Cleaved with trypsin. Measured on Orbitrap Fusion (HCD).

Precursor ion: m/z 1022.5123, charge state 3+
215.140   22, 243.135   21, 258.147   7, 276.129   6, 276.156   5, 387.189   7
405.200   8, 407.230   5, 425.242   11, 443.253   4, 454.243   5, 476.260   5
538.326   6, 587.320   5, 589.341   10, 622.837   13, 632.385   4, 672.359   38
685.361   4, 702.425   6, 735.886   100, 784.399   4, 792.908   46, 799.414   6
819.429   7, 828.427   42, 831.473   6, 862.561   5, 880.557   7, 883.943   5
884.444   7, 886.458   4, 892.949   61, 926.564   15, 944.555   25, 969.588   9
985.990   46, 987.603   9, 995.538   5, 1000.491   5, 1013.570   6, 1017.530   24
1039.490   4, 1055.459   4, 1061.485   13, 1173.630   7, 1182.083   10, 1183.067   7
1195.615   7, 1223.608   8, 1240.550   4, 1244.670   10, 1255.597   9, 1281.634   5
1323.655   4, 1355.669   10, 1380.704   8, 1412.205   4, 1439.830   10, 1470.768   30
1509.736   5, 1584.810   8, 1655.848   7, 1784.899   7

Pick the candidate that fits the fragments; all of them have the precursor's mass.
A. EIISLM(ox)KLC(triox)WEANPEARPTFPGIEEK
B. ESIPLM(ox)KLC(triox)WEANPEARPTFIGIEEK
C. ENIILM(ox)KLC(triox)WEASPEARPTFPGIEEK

Candidate A. Matched b and y ions by option: 27 for A, 2 for B and 11 for C.

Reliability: 90%
Explained peaks:
y13^2	735.886
y16^2	892.949
y17^2	985.990
y14^2	792.908
y15^2	828.427
y6	672.359
y13	1470.768
b8	944.555
y9	1017.530
a2	215.140
b2	243.135
y18^2	1061.485
y11^2	622.837
b4-H2O	425.242
y20^2	1182.083
y11	1244.670
y21^2	1255.597
y14	1584.810
y3	405.200
y16	1784.899
y16-NH3^2	884.444
y7	819.429
y15	1655.848
y3-H2O	387.189
y10	1173.630
b8-CH4SO	880.557
y2-H2O	258.147
b5-H2O	538.326
b7	831.473
y10^2	587.320
b7-H2O^2	407.230
y16-H2O^2	883.943
y2	276.156
b10	1281.634
internal-PEAR	454.243
internal-SLM(ox)K	476.260
b4	443.253
y14-NH3^2	784.399
b6-H2O	685.361
y24^2	1412.205